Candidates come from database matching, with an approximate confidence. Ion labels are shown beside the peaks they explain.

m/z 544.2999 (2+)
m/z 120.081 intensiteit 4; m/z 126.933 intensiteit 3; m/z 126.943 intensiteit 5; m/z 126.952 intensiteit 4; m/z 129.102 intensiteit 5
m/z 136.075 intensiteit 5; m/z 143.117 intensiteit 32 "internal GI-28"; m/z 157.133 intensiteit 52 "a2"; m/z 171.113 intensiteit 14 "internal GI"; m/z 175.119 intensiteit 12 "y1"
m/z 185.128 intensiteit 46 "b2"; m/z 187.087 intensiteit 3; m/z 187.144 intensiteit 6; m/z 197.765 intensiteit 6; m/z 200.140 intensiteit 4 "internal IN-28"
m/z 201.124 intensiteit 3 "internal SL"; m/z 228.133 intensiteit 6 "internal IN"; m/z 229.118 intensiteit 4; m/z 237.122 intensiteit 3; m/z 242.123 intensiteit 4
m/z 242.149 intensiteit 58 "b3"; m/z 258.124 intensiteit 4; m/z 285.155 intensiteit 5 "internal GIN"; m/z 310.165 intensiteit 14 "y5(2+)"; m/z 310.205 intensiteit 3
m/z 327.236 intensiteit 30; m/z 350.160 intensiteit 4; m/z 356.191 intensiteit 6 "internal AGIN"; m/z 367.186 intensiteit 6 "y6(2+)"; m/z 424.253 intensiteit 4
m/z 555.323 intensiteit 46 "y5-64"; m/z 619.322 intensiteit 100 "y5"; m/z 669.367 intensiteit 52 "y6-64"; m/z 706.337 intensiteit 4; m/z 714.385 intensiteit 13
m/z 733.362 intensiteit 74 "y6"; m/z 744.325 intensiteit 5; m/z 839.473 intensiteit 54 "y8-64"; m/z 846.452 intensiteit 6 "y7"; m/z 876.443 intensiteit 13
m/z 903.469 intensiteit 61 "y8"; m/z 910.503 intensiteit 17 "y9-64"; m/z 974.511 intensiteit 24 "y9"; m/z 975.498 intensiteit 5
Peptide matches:
1) LAGINPM(+15.99)SLR (firm, 99%)
Formula: C46H82N14O14S
Monoisotopic mass: 1086.5856 Da
Mass error: -0.3 ppm
Share of listed intensity explained: 84%
Bonds covered: 6 of 9
Observed mass: 1086.585 Da

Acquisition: Protease: trypsin. Spectra were acquired by HCD fragmentation.